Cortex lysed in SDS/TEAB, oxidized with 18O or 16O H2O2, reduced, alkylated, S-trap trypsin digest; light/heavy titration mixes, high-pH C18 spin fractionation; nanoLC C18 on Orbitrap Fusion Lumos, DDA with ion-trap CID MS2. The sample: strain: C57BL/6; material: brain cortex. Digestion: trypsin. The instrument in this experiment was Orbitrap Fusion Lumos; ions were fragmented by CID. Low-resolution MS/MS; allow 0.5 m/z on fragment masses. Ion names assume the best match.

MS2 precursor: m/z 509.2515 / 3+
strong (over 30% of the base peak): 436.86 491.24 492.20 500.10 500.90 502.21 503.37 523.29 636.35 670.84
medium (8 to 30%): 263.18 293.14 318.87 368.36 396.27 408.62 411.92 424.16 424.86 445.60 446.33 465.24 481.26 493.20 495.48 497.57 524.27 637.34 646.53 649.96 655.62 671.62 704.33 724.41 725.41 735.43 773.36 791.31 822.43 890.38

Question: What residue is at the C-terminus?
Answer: Lysine (K)

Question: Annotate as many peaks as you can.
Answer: {"y5^2": 318.87, "y6^2": 368.36, "b8^2": 396.27, "y7^2": 411.92, "b9-18^2": 436.86, "b9^2": 445.60, "y9^2": 491.24, "b10^2": 502.21, "precursor-18^3": 503.37, "y4": 523.29, "y4+i": 524.27, "y5": 636.35, "y5+i": 637.34, "y12^2": 655.62, "b7": 704.33, "y6": 735.43, "b8-18": 773.36, "b8": 791.31, "y7": 822.43, "b9": 890.38}

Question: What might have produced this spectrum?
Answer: SELTDSASVLDNFK (prob. 0.99)

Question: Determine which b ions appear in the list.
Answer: b7, b8, b9 and b10.

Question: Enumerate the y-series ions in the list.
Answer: y4, y5, y6, y7, y9 and y12.

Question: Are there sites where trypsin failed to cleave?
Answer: There are none.

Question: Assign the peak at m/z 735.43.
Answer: The ion y6 accounts for m/z 735.43: the last 6 residues (VLDNFK), charge 1+.